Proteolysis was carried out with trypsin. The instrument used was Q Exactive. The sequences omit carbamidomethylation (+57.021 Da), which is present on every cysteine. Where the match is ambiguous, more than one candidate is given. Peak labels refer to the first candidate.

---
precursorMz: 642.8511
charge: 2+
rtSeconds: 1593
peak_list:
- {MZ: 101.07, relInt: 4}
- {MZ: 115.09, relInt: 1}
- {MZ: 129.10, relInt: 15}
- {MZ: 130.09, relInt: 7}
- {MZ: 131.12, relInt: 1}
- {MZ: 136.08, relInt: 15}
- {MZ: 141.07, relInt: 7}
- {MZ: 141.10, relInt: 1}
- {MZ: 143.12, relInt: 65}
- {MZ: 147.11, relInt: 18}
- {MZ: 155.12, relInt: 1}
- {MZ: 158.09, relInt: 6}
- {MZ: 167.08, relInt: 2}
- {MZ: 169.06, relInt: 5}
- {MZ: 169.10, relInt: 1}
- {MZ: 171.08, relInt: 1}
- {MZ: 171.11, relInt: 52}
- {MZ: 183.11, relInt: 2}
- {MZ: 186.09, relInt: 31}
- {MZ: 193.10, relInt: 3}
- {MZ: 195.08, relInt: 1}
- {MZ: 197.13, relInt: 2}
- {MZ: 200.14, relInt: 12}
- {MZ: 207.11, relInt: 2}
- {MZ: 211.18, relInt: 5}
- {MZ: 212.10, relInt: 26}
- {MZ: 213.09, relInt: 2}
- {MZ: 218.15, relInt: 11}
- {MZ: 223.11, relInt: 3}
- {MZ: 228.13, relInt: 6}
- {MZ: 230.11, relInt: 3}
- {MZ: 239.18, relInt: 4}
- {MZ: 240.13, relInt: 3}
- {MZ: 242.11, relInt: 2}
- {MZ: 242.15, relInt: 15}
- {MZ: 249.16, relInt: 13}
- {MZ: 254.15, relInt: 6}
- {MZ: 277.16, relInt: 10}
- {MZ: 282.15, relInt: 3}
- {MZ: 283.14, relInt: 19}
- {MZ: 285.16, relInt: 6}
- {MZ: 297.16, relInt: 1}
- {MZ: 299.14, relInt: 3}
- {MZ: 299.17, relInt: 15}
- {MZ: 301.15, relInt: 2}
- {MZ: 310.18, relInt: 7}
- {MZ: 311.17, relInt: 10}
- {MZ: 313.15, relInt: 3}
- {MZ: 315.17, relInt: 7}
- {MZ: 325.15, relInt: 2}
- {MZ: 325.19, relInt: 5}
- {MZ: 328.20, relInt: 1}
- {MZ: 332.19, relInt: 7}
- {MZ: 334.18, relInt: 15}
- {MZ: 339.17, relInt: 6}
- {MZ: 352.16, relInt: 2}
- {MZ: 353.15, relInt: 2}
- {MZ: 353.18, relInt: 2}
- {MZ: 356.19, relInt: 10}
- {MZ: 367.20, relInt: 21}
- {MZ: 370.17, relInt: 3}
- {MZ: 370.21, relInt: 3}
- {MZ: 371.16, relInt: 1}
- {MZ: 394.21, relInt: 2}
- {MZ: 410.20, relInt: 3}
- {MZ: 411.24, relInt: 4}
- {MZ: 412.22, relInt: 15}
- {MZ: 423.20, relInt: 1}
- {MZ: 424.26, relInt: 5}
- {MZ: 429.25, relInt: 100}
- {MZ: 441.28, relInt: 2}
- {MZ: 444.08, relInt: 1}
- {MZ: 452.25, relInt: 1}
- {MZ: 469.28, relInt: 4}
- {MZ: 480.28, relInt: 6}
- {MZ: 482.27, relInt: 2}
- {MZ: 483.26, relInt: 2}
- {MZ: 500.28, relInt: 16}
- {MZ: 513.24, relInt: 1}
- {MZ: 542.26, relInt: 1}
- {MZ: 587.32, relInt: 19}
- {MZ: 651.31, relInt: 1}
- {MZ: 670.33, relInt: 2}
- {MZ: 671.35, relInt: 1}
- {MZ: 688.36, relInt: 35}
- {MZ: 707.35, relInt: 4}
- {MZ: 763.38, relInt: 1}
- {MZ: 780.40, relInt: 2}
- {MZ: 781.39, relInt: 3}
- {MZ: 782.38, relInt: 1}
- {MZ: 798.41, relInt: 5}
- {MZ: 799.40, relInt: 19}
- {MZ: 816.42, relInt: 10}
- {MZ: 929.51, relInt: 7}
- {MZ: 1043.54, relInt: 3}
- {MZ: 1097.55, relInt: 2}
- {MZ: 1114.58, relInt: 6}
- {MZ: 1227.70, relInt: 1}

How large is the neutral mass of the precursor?
Computed: 1283.688 Da. Method: (m/z − 1.00728) × 2.

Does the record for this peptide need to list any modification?
No.

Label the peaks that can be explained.
147.11 y1, 218.15 y2, 332.19 y3, 429.25 y4, 500.28 y5, 587.32 y6, 688.36 y7, 816.42 y8, 929.51 y9, 1114.58 y11, 171.11 b2, 242.15 b3, 356.19 b4, 469.28 b5, 129.10 y1-H2O, 130.09 y1-NH3, 200.14 y2-H2O, 315.17 y3-NH3, 411.24 y4-H2O, 412.22 y4-NH3, 483.26 y5-NH3, 285.16 y6-H2O^2, 798.41 y8-H2O, 799.40 y8-NH3, 1097.55 y11-NH3, 339.17 b4-NH3, 452.25 b5-NH3, 143.12 a2, 328.20 a4, 441.28 a5, 141.10 int(AP-CO), 158.09 int(AN-CO), 169.10 int(AP), 186.09 int(AN), 212.10 int(PN), 228.13 int(NL), 230.11 int(QT), 283.14 int(APN), 299.17 int(ANL), 370.17 int(SAPN), 101.07 imm(Q)

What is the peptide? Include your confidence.
AVANLQTSAPNAK [almost certain]